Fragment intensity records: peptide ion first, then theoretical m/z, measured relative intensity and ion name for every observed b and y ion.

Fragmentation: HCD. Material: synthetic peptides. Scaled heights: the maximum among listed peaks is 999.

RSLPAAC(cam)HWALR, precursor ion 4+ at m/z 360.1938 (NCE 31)
175.119	368	y1
227.642	18	b4++
244.140	522	b2
288.203	95	y2
341.693	331	y5++
357.224	999	b3
359.240	331	y3
361.184	93	y9+++
421.708	231	y6++
457.227	187	y7++
492.745	325	y8++
525.314	50	b5
541.272	84	y9++
545.319	643	y4
682.378	370	y5
842.409	135	y6
913.446	84	y7
984.483	52	y8

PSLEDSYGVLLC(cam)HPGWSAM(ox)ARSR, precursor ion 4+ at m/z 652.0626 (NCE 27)
175.119	168	y1
185.092	538	b2
298.176	214	b3
427.219	265	b4
515.578	197	y13+++
542.246	195	b5
553.273	213	y14+++
567.777	775	y10++
605.303	343	y16+++
636.307	999	y11++
659.658	219	y17+++
688.668	342	y18+++
727.011	290	y19+++
770.025	286	y20+++
772.864	631	y13++
794.394	236	y7
807.719	260	y21+++
829.406	788	y14++
836.730	290	y22+++
878.940	333	y15++
907.451	382	y16++
1061.515	243	b10

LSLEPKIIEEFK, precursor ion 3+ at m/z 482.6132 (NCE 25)
147.113	16	y1
201.123	152	b2
294.181	81	y2
333.179	2	y5++
389.721	7	y6++
423.224	12	y3
443.250	16	b4
453.768	7	y7++
502.295	369	y8++
552.266	34	y4
566.816	37	y9++
623.358	431	y10++
665.350	50	y5
666.874	999	y11++
668.398	25	b6
778.435	46	y6
781.482	15	b7
906.529	7	y7
1003.582	92	y8
1023.608	4	b9
1132.625	8	y9

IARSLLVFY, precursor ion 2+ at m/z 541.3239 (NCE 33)
182.081	350	y1
185.128	4	b2
271.176	4	b5++
327.719	8	b6++
329.150	411	y2
341.230	20	b3
377.253	4	b7++
428.262	16	b4
541.346	98	b5
654.430	453	b6
753.498	999	b7
897.519	10	y7
900.567	260	b8
968.556	7	y8

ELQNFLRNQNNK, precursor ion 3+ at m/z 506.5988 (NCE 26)
147.113	36	y1
243.134	38	b2
261.156	33	y2
375.199	33	y3
387.204	201	y6++
443.746	354	y7++
503.257	17	y4
508.270	5	b8++
517.281	384	y8++
574.302	999	y9++
617.300	55	y5
629.320	83	b10++
638.331	698	y10++
694.873	53	y11++
773.401	29	y6
886.485	8	y7

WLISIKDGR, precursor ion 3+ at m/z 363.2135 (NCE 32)
159.092	806	imm(W)
175.119	104	y1
232.140	999	y2
238.135	90	y4++
294.677	65	y5++
300.171	45	b2
338.193	280	y6++
347.167	565	y3
394.735	124	y7++
451.277	47	y8++
475.262	583	y4
588.346	190	y5
675.378	895	y6
788.462	66	y7

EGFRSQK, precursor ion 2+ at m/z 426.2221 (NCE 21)
147.113	889	y1
333.190	146	y5++
361.701	999	y6++
362.203	412	y3
490.241	155	b4
665.373	175	y5
705.331	690	b6

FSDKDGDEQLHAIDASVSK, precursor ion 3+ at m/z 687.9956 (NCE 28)
147.113	426	y1
234.145	999	y2
235.108	254	b2
350.135	124	b3
420.245	85	y4
464.248	911	y9++
478.230	153	b4
491.282	494	y5
511.707	166	b9++
520.790	134	y10++
568.249	72	b10++
584.820	110	y11++
593.257	281	b5
606.309	203	y6
636.778	818	b11++
649.341	475	y12++
672.297	570	b12++
706.854	78	y13++
719.393	531	y7
728.839	142	b13++
735.365	589	y14++
765.305	324	b7
786.352	518	b14++
790.430	873	y8
792.879	921	y15++
821.871	172	b15++
865.387	357	b16++
894.348	88	b8
914.440	361	y17++
914.921	412	b17++
927.489	524	y9
957.956	155	y18++
958.437	294	b18++
1022.406	190	b9
1040.573	101	y10
1135.490	274	b10

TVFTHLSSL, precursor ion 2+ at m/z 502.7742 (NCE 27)
110.071	15	imm(H)
132.102	117	y1
201.123	489	b2
219.134	109	y2
306.166	11	y3
348.192	13	b3
393.711	13	b7++
402.716	25	y7++
419.250	7	y4
452.250	12	y8++
556.309	134	y5
586.298	195	b5
657.357	108	y6
699.382	46	b6
786.414	155	b7
804.425	999	y7
873.446	34	b8
903.493	32	y8

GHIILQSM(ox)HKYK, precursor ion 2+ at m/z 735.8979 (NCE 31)
147.113	50	y1
195.088	999	b2
308.172	966	b3
310.176	138	y2
421.256	335	b4
438.271	48	y3
534.340	222	b5
575.330	58	y4
638.858	91	y10++
662.398	129	b6
662.845	106	b11++
707.387	59	y11++
809.397	116	y6
937.456	158	y7
1033.525	64	b9
1050.540	357	y8
1163.624	329	y9
1276.708	182	y10

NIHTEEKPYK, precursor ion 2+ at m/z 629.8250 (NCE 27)
147.113	94	y1
228.134	55	b2
310.176	26	y2
365.193	213	b3
407.229	223	y3
466.241	63	b4
475.241	14	b8++
516.261	999	y8++
535.324	102	y4
556.772	77	b9++
572.803	90	y9++
595.283	55	b5
664.366	52	y5
724.326	98	b6
793.409	95	y6
852.421	86	b7
894.457	340	y7
1031.516	295	y8
1112.537	46	b9